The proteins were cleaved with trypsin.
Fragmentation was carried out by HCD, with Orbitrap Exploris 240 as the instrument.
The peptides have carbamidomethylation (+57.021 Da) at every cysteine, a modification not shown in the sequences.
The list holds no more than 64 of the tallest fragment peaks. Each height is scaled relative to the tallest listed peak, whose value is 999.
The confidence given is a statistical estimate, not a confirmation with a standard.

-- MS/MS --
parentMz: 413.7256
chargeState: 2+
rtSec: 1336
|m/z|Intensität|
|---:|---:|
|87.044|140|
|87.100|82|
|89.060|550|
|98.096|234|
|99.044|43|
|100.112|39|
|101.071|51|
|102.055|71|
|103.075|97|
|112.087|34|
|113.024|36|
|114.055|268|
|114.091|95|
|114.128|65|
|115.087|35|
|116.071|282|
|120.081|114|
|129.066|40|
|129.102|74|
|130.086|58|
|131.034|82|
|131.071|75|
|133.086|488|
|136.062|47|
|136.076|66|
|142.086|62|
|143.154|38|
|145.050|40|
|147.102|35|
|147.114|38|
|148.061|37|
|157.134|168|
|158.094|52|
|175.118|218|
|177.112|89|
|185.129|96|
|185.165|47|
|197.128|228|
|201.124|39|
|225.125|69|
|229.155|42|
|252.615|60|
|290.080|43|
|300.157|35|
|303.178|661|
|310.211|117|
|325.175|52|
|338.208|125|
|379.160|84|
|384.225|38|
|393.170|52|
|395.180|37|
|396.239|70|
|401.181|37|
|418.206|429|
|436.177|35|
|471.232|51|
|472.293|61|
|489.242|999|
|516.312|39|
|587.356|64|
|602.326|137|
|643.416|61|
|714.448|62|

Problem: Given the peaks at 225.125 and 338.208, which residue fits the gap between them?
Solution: The interval measures 113.083 and matches leucine or isoleucine (L/I), residue mass 113.084.

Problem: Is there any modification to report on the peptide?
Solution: Yes, the peptide bears cyclisation to pyroglutamate on the N-terminus.

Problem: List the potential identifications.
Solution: [Gln->pyro-Glu]-QLIADGAR
Conf.: very strong

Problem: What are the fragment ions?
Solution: y1 = 175.118 | y3 = 303.178 | y4 = 418.206 | y5 = 489.242 | y6 = 602.326 | b2 = 225.125 | b3 = 338.208 | y1-NH3 = 158.094 | y4-NH3 = 401.181 | y5-H2O = 471.232 | a2 = 197.128 | a3 = 310.211 | internal IAD = 300.157 | Imm-Q = 101.071 | Imm-R-NH3 = 112.087

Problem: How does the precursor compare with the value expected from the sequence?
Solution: Expected m/z 413.7245; deviation +2.6 ppm.

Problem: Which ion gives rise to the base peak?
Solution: The identity of the m/z 489.242 peak is y5: the last 5 residues (ADGAR), charge 1+.

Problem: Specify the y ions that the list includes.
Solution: y1, y3, y4, y5 and y6.

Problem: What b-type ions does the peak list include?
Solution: b2 and b3.